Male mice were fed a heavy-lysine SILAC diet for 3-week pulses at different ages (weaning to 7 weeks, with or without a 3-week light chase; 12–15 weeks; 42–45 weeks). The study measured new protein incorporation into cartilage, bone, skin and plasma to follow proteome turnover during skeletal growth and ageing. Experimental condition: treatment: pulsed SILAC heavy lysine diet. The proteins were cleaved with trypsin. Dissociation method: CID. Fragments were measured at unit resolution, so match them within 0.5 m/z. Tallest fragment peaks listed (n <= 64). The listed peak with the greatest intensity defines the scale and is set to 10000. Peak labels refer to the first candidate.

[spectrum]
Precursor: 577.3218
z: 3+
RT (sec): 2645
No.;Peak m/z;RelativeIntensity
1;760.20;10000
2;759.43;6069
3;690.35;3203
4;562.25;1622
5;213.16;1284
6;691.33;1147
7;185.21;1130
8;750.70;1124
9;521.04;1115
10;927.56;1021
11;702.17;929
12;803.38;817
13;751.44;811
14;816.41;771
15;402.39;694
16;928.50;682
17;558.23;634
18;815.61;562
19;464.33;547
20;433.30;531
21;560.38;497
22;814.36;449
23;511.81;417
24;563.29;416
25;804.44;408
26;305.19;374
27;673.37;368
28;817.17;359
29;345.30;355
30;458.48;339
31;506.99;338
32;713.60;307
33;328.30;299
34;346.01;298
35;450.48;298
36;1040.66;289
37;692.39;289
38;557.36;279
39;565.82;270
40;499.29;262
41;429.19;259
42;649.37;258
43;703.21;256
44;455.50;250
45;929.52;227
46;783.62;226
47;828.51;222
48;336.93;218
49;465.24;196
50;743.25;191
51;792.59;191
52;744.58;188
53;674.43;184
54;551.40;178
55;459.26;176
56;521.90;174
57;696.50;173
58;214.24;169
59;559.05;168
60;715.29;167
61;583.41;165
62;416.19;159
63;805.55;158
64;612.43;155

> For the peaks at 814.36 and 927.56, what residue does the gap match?
Between the peaks lies a gap of 113.20, matching leucine or isoleucine (L/I), for which the residue mass is 113.08.

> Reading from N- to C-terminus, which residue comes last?
It is lysine (K).

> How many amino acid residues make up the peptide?
Peptide length = 15 residues.

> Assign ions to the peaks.
759.43 (y13++); 690.35 (y6+); 562.25 (y5+); 213.16 (b2+); 691.33 (y6+ M+1); 185.21 (a2+); 750.70 (y13-H2O++ or y13-NH3++); 521.04 (b9++); 927.56 (b8+); 702.17 (y12++); 803.38 (y7+); 402.39 (y7++); 928.50 (b8+ M+1); 464.33 (b8++); 433.30 (y4+); 814.36 (b7+); 511.81 (b9-H2O++); 563.29 (y5+ M+1); 804.44 (y7+ M+1); 305.19 (y3+); 673.37 (y6-NH3+); 713.60 (b12++); 328.30 (b3+); 1040.66 (b9+); 557.36 (b5+); 429.19 (b4+); 649.37 (b11++); 674.43 (y6-NH3+ M+1)

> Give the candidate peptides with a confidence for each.
VLDTKWALLQEQGTK
Match confidence: 99%
Close rivals: none close